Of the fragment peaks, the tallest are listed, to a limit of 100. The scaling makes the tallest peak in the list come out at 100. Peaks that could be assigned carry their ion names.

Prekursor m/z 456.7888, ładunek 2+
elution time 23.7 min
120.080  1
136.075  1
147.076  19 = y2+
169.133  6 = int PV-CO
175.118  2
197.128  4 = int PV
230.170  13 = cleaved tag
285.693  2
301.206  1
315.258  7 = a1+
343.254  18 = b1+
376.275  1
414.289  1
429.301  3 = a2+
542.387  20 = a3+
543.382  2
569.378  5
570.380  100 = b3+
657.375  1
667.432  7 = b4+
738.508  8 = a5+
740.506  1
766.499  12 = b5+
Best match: [TMT6plex]-INLPVAG (0.90)
Mods: a TMT 6/10/11-plex tag on the N-terminus
Calculated mass: 911.5643 Da
Precursor error: -1.4 ppm
Share of listed intensity explained: 92%
Bond coverage: 4 of 6
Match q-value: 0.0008
Neutral mass: 911.563 Da
Residues whose order the peaks leave open: N2-L3, A6-G7

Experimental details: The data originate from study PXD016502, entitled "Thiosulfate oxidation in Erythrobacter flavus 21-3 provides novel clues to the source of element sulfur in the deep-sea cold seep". The analysed material came from Qipengyuania flava. Experimental condition: strain: 21-3; genome: CP032228; material: cells; genotype: wild type; medium: 2216E marine broth in artificial seawater. The peptides come from proteins digested with trypsin. Fragmentation was carried out by HCD, with Q Exactive Plus as the instrument.